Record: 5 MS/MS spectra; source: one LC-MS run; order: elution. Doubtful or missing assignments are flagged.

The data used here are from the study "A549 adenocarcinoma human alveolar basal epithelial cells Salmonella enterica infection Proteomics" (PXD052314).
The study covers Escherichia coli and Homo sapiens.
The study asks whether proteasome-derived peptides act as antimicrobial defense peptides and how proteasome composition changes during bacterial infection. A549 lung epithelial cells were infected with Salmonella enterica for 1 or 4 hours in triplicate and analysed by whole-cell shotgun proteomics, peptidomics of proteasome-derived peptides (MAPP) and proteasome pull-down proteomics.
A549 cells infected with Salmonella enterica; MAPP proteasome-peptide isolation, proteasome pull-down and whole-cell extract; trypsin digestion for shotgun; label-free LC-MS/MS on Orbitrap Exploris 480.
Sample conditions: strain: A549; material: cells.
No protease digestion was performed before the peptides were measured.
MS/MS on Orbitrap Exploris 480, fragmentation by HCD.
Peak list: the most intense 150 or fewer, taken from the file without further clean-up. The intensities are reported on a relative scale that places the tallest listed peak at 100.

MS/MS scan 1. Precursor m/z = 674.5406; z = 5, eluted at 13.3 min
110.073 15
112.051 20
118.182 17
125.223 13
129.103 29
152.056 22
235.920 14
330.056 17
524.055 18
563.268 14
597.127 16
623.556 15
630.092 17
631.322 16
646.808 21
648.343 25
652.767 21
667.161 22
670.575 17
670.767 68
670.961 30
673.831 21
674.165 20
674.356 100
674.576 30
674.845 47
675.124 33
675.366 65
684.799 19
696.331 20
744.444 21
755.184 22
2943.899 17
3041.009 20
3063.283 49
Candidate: no peptide assigned

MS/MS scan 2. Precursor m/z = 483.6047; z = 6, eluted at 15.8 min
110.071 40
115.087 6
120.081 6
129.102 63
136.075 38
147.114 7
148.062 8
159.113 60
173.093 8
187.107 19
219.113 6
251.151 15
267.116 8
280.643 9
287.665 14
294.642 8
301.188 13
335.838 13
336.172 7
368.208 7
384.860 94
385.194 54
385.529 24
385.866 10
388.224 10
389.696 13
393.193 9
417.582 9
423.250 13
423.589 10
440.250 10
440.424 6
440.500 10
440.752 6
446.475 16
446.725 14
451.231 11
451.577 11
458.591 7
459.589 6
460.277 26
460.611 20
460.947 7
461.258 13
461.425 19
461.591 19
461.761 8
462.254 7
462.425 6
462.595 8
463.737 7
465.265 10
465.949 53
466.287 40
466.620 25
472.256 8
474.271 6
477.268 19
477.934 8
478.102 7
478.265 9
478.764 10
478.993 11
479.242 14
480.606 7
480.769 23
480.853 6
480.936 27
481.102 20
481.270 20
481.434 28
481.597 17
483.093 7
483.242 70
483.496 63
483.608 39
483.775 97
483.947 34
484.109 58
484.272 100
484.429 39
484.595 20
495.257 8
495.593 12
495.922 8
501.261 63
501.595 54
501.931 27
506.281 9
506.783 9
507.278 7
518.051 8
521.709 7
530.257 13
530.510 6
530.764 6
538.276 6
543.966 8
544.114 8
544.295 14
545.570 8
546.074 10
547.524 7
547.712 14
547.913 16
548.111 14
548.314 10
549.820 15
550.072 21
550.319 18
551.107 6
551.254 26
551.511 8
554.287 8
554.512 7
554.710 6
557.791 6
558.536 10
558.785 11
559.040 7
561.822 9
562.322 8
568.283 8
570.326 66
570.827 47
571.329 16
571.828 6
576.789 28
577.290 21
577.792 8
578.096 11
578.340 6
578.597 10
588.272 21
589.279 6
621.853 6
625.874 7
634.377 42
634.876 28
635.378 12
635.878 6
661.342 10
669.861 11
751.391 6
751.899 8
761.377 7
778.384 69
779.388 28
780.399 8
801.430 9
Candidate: YMRHLGVRTKSGDKKSGRNFFRKK
ID confidence: 0.90
Mass error: -1.1 ppm
Order not fixed by the main ion series: Y1-H4, L5-R8, S11-D13, S16-K23
Ion assignments:
110.071  imm H
120.081  imm F
129.102  y1-H2O
136.075  imm Y
147.114  y1
267.116  a2
294.642  b4^2
423.250  y10^3
465.949  y11^3
466.287  y11^3 iso1
466.620  y11^3 iso2
480.606  parent-H2O^6
480.769  parent-NH3^6
480.936  parent-NH3^6 iso1
481.102  parent-NH3^6 iso2
481.270  parent-NH3^6 iso3
483.608  parent^6
483.775  parent^6 iso1
483.947  parent^6 iso2
484.109  parent^6 iso3
501.261  b13^3
501.595  b13^3 iso1
501.931  b13^3 iso2
507.278  b8^2
543.966  b14^3
544.295  b14^3 iso1
557.791  b9^2
561.822  y9-NH3^2
562.322  y9-NH3^2 iso1
570.326  y9^2
570.827  y9^2 iso1
571.329  y9^2 iso2
571.828  y9^2 iso3
588.272  b4
589.279  b4 iso1
621.853  b10^2
634.377  y10^2
634.876  y10^2 iso1
635.378  y10^2 iso2
635.878  y10^2 iso3
751.391  b13^2
751.899  b13^2 iso1

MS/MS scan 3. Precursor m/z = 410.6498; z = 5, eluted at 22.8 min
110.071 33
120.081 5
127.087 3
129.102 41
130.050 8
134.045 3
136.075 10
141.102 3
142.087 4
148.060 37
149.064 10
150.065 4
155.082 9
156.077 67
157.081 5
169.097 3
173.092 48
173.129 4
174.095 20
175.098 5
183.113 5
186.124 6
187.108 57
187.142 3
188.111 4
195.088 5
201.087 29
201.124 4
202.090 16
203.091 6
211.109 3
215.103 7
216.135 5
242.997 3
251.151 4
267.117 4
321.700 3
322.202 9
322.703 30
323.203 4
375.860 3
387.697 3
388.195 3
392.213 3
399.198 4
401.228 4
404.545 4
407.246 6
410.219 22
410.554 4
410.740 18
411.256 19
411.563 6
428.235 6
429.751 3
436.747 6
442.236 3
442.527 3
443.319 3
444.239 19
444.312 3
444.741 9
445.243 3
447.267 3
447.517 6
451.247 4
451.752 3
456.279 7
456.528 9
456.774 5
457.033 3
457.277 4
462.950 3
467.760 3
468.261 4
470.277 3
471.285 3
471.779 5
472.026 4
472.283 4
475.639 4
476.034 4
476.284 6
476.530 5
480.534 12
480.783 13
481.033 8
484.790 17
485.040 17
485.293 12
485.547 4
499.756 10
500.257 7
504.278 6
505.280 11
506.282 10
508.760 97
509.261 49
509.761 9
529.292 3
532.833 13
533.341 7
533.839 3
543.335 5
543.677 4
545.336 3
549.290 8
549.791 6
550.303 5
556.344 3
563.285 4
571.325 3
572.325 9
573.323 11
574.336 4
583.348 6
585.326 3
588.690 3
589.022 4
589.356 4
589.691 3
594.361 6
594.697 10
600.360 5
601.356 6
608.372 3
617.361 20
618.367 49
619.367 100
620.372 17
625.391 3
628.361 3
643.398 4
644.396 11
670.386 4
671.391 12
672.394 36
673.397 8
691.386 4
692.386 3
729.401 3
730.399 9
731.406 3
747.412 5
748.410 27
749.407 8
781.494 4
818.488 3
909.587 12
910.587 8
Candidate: LNGHKLHGKPIRITLSKH
ID confidence: 0.65
Ion assignments:
110.071  imm H
156.077  y1
157.081  y1 iso1
211.109  b2-NH3
392.213  b7-NH3^2
407.246  parent-NH3^5
462.950  y12^3
532.833  y9^2
543.335  y14^3
550.303  b5
585.326  y5
589.022  y15^3
589.356  y15^3 iso1
589.691  y15^3 iso2
625.391  y11^2

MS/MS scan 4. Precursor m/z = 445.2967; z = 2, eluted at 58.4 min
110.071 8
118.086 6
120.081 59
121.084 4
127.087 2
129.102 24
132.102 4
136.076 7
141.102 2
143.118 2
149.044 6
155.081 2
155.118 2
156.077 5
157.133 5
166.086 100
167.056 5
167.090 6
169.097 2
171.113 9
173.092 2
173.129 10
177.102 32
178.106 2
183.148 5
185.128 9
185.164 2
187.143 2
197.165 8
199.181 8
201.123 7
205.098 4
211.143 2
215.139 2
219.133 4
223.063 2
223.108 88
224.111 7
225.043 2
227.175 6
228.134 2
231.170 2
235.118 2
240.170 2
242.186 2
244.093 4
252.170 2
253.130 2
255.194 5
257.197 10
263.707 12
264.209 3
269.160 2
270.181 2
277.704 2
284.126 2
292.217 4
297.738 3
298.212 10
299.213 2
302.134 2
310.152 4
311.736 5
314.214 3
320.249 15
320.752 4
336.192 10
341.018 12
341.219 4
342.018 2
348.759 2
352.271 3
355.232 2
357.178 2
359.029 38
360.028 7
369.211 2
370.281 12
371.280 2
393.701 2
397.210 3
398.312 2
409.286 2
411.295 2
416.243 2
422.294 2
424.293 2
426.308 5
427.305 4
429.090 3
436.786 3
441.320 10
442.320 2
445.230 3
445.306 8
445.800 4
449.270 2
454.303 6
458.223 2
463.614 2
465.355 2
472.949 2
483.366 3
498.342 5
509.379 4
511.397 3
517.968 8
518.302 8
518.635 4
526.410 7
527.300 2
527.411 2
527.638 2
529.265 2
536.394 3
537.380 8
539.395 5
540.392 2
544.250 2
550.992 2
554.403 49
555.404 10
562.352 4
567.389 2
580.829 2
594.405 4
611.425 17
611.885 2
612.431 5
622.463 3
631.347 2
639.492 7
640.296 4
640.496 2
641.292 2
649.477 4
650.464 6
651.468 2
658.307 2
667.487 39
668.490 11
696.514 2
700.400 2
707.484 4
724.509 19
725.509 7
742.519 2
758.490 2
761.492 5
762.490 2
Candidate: KKIAILGF
ID confidence: 0.95
Mass error: -0.9 ppm
Order not fixed by the main ion series: none
Ion assignments:
120.081  imm F
121.084  imm F iso1
143.118  internal LG-CO
157.133  internal IA-CO
166.086  y1
167.090  y1 iso1
171.113  internal LG
185.128  internal IA
199.181  internal IL-CO
205.098  y2-H2O
223.108  y2
224.111  y2 iso1
227.175  internal IL
240.170  b2-NH3
242.186  internal KI
257.197  b2
277.704  b5^2
298.212  internal IAI
299.213  internal IAI iso1
336.192  y3
352.271  b3-H2O
355.232  internal AILG
370.281  b3
411.295  internal IAIL
424.293  b4-NH3
426.308  internal KIAI
436.786  parent-NH3^2
441.320  b4
442.320  b4 iso1
526.410  a5
527.411  a5 iso1
536.394  b5-H2O
537.380  b5-NH3
554.403  b5
555.404  b5 iso1
639.492  a6
640.496  a6 iso1
649.477  b6-H2O
650.464  b6-NH3
651.468  b6-NH3 iso1
667.487  b6
668.490  b6 iso1
696.514  a7
707.484  b7-NH3
724.509  b7
725.509  b7 iso1
761.492  y7
762.490  y7 iso1

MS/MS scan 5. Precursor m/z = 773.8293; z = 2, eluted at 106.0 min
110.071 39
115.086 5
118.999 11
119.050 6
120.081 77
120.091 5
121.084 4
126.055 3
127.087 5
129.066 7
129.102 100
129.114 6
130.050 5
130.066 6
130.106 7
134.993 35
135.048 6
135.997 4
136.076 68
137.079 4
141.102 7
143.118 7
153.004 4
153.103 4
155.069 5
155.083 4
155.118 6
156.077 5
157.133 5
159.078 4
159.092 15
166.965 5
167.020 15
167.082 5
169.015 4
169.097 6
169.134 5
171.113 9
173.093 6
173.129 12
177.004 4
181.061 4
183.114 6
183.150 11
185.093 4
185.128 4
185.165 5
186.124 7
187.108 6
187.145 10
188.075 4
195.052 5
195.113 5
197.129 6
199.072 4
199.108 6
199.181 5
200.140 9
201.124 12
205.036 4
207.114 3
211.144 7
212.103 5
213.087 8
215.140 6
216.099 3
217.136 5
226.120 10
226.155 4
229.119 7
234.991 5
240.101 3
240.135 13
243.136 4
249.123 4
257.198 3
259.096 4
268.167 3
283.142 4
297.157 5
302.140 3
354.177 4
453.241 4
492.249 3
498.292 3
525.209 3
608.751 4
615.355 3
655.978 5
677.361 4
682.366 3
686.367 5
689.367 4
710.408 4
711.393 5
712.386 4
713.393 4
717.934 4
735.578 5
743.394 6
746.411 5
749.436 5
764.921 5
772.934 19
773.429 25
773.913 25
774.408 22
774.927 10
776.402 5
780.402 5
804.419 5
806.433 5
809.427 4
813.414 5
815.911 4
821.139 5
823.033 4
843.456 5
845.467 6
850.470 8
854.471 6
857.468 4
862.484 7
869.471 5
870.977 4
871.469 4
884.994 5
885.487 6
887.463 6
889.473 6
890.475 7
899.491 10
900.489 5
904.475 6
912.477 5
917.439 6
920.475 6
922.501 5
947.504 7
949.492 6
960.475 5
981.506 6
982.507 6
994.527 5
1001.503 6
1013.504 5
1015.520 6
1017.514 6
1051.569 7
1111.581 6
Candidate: unidentified